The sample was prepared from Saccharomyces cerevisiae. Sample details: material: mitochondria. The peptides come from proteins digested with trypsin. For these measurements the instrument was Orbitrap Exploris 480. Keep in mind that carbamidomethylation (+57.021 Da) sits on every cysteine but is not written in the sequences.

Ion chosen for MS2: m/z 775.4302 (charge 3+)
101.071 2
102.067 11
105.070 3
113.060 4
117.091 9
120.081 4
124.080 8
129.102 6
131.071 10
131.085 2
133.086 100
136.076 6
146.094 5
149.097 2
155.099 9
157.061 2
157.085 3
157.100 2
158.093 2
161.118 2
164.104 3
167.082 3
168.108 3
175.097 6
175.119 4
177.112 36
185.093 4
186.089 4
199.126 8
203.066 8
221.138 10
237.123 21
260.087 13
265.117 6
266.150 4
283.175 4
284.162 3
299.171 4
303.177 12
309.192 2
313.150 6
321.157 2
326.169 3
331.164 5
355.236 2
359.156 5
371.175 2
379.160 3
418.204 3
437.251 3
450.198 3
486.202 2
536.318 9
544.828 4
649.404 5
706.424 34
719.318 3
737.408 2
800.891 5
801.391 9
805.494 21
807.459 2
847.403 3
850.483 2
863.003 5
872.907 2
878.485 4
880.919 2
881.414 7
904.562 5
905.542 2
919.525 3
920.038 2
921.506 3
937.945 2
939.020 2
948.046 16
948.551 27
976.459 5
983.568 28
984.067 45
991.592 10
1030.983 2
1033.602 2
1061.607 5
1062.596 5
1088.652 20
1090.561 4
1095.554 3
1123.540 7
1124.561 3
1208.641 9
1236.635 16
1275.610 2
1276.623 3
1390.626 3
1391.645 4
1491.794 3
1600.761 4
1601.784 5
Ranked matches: {"SDGVAGLYRGFLPSVVGIVVYR": 0.99}
Mods: none
Elemental formula: C108H170N28O29
Mass error: -0.0 ppm
Bond coverage: 14 of 21
Species: Saccharomyces cerevisiae
Neutral mass: 2323.269 Da
Order not fixed by the main ion series: S1-D2, G6-L7, Y8-L12, V20-Y21
Ions assigned: imm F (120.081), imm Y (136.076), y1-NH3 (158.093), y1 (175.119), b2 (203.066), b3 (260.087), internal PSV-H2O (266.150), internal PSV (284.162), y2-NH3 (321.157), a4 (331.164), b4 (359.156), y3 (437.251), y4 (536.318), y10++ (544.828), y5 (649.404), y6 (706.424), y7 (805.494), y15++ (863.003), y8 (904.562), y17++ (948.046), y17++ isotope (948.551), y18++ (983.568), y18++ isotope (984.067), y9 (991.592), y20++ (1061.607), y10 (1088.652), a12 (1208.641), b12 (1236.635)